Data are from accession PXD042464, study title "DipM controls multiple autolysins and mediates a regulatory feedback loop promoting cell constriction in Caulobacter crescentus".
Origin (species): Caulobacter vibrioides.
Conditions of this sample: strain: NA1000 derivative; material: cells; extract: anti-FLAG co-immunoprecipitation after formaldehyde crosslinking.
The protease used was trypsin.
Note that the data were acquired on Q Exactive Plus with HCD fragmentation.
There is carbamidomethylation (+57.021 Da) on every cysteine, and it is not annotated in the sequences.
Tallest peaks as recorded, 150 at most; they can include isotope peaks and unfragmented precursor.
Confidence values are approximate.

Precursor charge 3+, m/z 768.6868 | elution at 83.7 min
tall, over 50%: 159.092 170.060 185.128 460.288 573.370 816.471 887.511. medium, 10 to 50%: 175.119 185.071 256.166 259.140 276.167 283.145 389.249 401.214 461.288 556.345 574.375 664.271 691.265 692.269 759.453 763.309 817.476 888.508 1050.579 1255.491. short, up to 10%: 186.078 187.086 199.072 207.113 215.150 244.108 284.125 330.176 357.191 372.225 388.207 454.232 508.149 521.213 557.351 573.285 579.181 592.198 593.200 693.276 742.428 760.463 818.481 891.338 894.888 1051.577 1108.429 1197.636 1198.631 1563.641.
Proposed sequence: ALAPADVAESEFYAGWIALTR with an iron(III) ion in place of three protons (+52.911 Da) (unlocalised) (90%)
Protein match: Soluble lytic murein transglycosylase SdpA (sdpA, A0A0H3C7P1)
Location: 332-352
Species: Caulobacter vibrioides
What each peak is: 159.092 [imm. W], 175.119 [y1], 185.128 [b2], 244.108 [internal GW], 256.166 [b3], 259.140 [y2-17], 276.167 [y2], 357.191 [internal GWI], 372.225 [y3-17], 389.249 [y3], 460.288 [y4], 461.288 [y4 isotope], 556.345 [y5-17], 557.351 [y5-17 isotope], 573.370 [y5], 574.375 [y5 isotope], 592.198 [b6], 691.265 [b7], 742.428 [y6-17], 759.453 [y6], 760.463 [y6 isotope], 816.471 [y7], 817.476 [y7 isotope], 818.481 [y7 2nd isotope], 887.511 [y8], 888.508 [y8 isotope], 891.338 [b9], 1050.579 [y9], 1051.577 [y9 isotope], 1197.636 [y10], 1198.631 [y10 isotope]